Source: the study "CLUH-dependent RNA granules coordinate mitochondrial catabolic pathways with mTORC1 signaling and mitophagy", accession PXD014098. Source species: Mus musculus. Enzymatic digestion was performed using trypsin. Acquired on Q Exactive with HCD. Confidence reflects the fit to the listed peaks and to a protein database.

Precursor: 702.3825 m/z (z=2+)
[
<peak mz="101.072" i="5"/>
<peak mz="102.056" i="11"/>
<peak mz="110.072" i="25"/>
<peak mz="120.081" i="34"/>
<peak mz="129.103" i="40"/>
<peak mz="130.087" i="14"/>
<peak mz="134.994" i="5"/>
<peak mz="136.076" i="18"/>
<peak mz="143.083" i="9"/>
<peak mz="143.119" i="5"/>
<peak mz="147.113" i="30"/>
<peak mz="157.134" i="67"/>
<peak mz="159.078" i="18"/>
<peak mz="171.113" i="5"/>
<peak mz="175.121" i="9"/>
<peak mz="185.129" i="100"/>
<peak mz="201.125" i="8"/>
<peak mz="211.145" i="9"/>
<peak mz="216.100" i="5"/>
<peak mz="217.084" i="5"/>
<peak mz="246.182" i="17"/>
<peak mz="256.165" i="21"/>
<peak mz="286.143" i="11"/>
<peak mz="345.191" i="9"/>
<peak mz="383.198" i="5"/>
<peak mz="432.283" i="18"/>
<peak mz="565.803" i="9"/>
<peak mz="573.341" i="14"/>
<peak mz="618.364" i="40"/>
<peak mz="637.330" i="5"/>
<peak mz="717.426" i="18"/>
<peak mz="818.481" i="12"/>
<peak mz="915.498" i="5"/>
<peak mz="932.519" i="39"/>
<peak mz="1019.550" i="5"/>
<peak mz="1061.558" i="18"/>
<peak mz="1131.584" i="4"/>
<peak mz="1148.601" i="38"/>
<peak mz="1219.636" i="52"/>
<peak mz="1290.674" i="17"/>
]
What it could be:
- IAASQ(+0.98)NTVWSVVK	0.98
Mods: deamidation on Q5
Chemical formula: C63H102N16O20
Explained intensity: 78%
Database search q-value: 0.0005
Protein match: Mitochondrial ornithine transporter 1 (Slc25a15, Q9WVD5)
Order taken from the database: S10-V11
Ion assignments:
147.113: y1+
246.182: y2+
432.283: y4+
618.364: y5+
717.426: y6+
818.481: y7+
932.519: y8+
1061.558: y9+
1148.601: y10+
1219.636: y11+
1290.674: y12+
185.129: b2+
256.165: b3+
129.103: y1-H2O+
130.087: y1-NH3+
915.498: y8-NH3+
565.803: y10-H2O++
637.330: y12-NH3++
157.134: a2+
143.083: AA internal
159.078: AS internal
201.125: TV internal
216.100: NT internal
217.084: SQ(+0.98) internal